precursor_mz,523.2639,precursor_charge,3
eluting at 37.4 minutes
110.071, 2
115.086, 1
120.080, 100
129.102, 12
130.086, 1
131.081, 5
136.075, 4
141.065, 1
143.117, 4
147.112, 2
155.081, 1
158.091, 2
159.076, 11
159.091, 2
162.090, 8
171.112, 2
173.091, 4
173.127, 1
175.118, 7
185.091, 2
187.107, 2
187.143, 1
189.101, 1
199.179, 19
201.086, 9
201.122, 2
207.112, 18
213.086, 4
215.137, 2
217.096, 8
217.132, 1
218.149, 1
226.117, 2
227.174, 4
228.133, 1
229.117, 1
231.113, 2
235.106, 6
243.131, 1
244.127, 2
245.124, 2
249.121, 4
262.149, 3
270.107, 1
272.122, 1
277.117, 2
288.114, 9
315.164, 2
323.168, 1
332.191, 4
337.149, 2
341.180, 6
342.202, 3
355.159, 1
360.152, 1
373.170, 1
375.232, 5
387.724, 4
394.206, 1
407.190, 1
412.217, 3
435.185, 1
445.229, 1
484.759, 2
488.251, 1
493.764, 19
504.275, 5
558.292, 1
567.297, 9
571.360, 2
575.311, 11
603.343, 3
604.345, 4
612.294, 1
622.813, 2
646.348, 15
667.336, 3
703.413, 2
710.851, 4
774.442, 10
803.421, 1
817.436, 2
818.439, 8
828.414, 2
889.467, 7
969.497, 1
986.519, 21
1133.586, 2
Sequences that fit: {"FSAEFPDKAAEISR": "99%"}
Mods: none | Molecular formula: C70H106N18O23 | Calculated monoisotopic mass: 1566.7678 Da | Explained intensity: 75% | Species: Phaeodactylum tricornutum | Observed mass: 1566.770 Da | Stretches of unproven order: A3-E4
What each peak is:
120.080: imm. F
986.519: y9
493.764: y9 2+
207.112: a2
646.348: y6
159.076: int SA
575.311: y5
774.442: y7
567.297: y10 2+
288.114: int SAE
201.086: int AE
217.096: b2-H2O
889.467: y8
175.118: y1
235.106: b2
341.180: int PDK
131.081: int SA-CO
375.232: y3
504.275: y4
213.086: int PD
387.724: y7 2+
710.851: y13 2+
173.091: int AE-CO
249.121: int EF-CO
667.336: y12 2+
262.149: y2
412.217: int PDKA
245.124: y2-NH3
215.137: int EI-CO
244.127: y4-NH3 2+
201.122: int IS
315.164: y6-NH3 2+
185.091: int PD-CO
484.759: y9-H2O 2+
158.091: y1-NH3
622.813: y11-H2O 2+
1133.586: y10
277.117: int EF
445.229: y12 3+
270.107: int SAE-H2O
435.185: b4
272.122: int AAE
360.152: int FPD
141.065: int SA-H2O
173.127: int IS-CO
407.190: a4
612.294: int PDKAAE
969.497: y9-NH3
488.251: int FPDK
243.131: int EI
Further peaks fit a co-eluting peptide: LIDVGTINAK (2+, m/z 522.31): y1 147.112, y2 218.149, b2 227.174, y3 332.191, b3 342.202, y6 603.343, y8 817.436

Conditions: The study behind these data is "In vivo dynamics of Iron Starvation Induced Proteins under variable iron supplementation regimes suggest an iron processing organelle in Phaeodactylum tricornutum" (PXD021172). Taxonomy: Phaeodactylum tricornutum. Conditions of this sample: material: cells. The proteins were cleaved with trypsin. Analysis was carried out on Q Exactive Plus.